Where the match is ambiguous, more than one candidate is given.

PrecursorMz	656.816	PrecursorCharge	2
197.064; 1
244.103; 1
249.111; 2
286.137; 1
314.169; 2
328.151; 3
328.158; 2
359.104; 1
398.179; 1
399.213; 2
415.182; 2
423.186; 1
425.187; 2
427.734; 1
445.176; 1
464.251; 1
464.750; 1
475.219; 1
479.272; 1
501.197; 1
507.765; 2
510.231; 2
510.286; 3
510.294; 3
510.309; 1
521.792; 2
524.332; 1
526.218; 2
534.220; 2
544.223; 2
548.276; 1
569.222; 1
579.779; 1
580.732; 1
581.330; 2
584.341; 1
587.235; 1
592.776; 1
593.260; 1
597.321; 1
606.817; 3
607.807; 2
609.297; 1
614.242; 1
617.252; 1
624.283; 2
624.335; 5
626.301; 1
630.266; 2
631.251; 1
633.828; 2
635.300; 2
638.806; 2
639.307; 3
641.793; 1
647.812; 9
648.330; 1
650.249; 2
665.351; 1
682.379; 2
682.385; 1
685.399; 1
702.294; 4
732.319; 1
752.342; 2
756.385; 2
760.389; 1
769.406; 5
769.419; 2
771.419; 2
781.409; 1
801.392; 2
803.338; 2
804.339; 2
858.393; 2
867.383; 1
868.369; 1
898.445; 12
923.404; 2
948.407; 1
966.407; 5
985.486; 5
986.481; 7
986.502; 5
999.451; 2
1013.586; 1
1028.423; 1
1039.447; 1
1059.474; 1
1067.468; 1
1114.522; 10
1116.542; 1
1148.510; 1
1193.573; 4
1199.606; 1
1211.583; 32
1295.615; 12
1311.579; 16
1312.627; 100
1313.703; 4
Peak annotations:
b3+	328.151
b4+	415.182
STAY internal	423.186
y4+	510.294
b5-H2O+	526.218
b5+	544.223
y5+	581.330
b6+	631.251
precursor-H2O++	647.812
y6-NH3+	665.351
y6+	682.379
b7+	732.319
y7+	769.406
b8+	803.338
y8+	898.445
b9-H2O+	948.407
b9+	966.407
y9+	985.486
y10+	1114.522
b11-H2O+	1148.510
y11-H2O+	1193.573
y11+	1211.583
precursor+	1312.627
Top hit: TPESESTAYISK
How sure: 99%
Formula: C56H89N13O23 | Intensity explained: 57% | Bond coverage: 9 of 11 | Source protein: TlpA family protein disulfide reductase (D1632_10460, A0A3M7LE22) | Species: Chryseobacterium nematophagum | Neutral mass: 1311.617 Da | Cleavage: one end was not made by the enzyme | Stretches of unproven order: I10-K12

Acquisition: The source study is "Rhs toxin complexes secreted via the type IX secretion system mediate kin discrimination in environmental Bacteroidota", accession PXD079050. The sample is from Chryseobacterium nematophagum. Sample details: material: culture supernatant (secreted proteins); genotype: wild type; time: overnight culture; extract: TCA precipitation. Protein cleavage by trypsin. Run on timsTOF HT.